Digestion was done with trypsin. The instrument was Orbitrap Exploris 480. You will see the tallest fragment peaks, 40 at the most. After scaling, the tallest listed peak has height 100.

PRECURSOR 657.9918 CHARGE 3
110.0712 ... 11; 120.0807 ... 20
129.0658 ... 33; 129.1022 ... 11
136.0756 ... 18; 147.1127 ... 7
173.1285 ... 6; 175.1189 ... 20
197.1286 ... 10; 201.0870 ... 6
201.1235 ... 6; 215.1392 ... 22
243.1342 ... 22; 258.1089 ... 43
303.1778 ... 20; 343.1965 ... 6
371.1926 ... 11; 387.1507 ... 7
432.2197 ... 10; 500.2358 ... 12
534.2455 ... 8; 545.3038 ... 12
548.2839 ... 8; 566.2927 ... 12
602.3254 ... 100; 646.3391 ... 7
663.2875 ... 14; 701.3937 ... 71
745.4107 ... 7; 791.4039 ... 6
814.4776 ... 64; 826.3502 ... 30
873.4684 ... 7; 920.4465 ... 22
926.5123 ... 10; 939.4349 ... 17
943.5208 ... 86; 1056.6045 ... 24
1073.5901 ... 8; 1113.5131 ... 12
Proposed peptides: {"HVDLTPAGEILYEQAC[+57.0215]R": 0.99}
Modifications: carbamidomethylation on C16; Molecular formula: C85H134N24O28S; Calculated monoisotopic mass: 1970.9520 Da; Precursor mass error: +0.8 ppm
Peak annotations: H immonium 110.07, Y immonium 136.08, y1 175.12, internal-AGE 258.11, internal-AGEI 371.19, y4 534.25, b5-18 548.28, b5 566.29, b12-18^2+ 646.34, y5 663.29, b8 791.40, y6 826.35, b9 920.45, y7 939.43